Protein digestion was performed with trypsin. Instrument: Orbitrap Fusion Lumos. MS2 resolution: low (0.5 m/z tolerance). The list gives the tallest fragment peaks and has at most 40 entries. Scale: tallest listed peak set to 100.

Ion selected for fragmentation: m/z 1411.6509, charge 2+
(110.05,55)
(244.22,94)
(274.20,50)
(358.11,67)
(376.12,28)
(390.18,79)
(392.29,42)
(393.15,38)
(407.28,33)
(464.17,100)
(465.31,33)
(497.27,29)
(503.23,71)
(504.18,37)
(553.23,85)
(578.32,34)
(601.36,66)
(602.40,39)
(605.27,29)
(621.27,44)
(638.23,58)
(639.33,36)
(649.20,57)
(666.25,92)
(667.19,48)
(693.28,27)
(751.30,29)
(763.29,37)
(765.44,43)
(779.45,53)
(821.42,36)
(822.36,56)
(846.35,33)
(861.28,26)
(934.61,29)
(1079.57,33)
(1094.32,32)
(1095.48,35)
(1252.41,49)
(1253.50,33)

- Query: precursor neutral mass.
  2821.287 Da, which is the difference m/z − 1.00728 multiplied by 2.

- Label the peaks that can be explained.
  110.05: H immonium, 244.22: y2, 274.20: b2, 407.28: y3, 464.17: y4, 465.31: y4 isotope, 503.23: b4, 601.36: y5, 666.25: b5, 667.19: b5 isotope, 751.30: a6, 779.45: b6, 821.42: y7, 861.28: b7-NH3, 934.61: y8

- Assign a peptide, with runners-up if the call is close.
  IC(cam)NDYIVNEQHAISAC(cam)LGYHGYPK (0.99)

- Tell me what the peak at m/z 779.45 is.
  mz=779.45; ion=b6; description=the first 6 residues (ICNDYI), charge 1+

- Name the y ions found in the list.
  y2, y3, y4, y5, y7 and y8.

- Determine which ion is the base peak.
  The signal at m/z 464.17 corresponds to y4, namely the last 4 residues (GYPK), charge 1+.

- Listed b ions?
  b2, b4, b5 and b6.